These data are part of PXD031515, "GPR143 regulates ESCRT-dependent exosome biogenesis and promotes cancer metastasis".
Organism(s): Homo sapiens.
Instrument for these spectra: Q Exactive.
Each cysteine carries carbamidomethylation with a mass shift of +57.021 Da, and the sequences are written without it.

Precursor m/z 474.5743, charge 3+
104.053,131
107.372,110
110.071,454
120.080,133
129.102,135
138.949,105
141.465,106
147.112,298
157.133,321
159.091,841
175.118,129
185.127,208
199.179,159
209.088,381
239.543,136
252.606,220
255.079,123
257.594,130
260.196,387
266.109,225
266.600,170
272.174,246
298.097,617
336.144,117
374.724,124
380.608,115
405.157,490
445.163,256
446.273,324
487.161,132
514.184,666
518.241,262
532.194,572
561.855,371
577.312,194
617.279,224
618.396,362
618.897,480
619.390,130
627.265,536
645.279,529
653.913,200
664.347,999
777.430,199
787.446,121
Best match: HCFSLLSMWIK
Conf.: secure
Not ruled out: n/a
Mods: only the fixed ones
Calculated monoisotopic mass: 1420.6995 Da
Bonds covered: 9 of 10
Observed mass: 1420.701 Da
Matched peaks: 104.05 immonium M; 110.07 immonium H; 120.08 immonium F; 129.10 y1-H2O; 147.11 y1; 159.09 immonium W; 257.59 b4-H2O++; 260.20 y2; 266.60 b4++; 298.10 b2; 405.16 internal SMW; 445.16 b3; 446.27 y3; 514.18 b4-H2O; 518.24 internal LSMW; 532.19 b4; 577.31 y4; 617.28 a5; 627.27 b5-H2O; 645.28 b5; 664.35 y5; 777.43 y6